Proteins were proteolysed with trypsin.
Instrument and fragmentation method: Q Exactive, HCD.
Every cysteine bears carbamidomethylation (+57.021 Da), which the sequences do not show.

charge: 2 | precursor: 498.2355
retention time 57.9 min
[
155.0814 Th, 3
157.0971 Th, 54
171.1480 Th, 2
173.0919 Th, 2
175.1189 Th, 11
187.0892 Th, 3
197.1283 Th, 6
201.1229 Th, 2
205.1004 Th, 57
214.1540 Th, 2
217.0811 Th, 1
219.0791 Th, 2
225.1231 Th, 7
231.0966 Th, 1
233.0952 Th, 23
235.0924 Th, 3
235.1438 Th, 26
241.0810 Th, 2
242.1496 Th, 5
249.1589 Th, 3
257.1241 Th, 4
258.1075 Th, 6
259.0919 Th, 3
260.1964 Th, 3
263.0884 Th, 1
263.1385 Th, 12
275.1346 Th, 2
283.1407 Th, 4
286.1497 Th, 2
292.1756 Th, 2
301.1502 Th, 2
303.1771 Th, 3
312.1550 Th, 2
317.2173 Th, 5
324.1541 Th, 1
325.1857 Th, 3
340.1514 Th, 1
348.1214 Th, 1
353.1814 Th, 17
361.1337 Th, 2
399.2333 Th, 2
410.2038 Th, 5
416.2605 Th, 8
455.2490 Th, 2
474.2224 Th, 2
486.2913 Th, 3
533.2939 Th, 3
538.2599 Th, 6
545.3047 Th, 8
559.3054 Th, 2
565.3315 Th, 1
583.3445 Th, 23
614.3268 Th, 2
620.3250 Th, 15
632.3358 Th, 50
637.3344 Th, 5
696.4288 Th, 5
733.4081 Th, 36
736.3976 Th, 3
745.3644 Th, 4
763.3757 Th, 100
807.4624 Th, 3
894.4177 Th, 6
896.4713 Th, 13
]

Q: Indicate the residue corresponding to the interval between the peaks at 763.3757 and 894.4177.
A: The interval measures 131.0420 and matches methionine (M), residue mass 131.0405.

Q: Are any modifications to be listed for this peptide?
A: No, nothing to report.

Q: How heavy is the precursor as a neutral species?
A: 994.456 Da = 2 × (m/z − 1.00728).

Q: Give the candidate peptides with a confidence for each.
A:
- TMMSELQR [0.99]

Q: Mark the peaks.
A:
763.3757: y6
205.1004: a2
632.3358: y5
233.0952: b2
175.1189: y1
416.2605: y3
545.3047: y4
894.4177: y7
242.1496: internal LQ
745.3644: y6-H2O
303.1771: y2
235.0924: internal MM-CO
286.1497: y2-NH3
219.0791: internal MS
614.3268: y5-H2O
214.1540: internal LQ-CO
399.2333: y3-NH3
263.0884: internal MM
348.1214: internal MSE
217.0811: internal SE

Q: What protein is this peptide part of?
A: NADH-quinone oxidoreductase subunit C/D 1 (nuoC1, O66826), residues 313 to 320.